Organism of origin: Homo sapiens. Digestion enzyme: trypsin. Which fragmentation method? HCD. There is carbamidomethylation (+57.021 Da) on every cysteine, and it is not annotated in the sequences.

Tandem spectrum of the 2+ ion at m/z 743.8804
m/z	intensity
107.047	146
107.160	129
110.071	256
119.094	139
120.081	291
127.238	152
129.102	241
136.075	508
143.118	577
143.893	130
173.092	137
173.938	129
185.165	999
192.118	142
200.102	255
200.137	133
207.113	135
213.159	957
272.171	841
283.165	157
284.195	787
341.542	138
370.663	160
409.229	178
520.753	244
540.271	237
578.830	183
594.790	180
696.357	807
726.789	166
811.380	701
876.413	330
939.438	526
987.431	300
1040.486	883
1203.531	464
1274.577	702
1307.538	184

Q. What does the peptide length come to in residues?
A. Length: 13 residues.

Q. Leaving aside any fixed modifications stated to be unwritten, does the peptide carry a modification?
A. No reportable modification.

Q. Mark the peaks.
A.
272.17 y2 +PR
409.23 y3 +H
540.27 y4 +M
696.36 y6 +GV
811.38 y7 +D
939.44 y8 +Q
1040.49 y9 +T
520.75 y9++
1203.53 y10 +Y
1274.58 y11 +A
213.16 b2 +LV
284.20 b3 +A
185.17 a2
110.07 immonium H
136.08 immonium Y

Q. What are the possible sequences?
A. LVAYTQDGVMHPR (confident, 99%)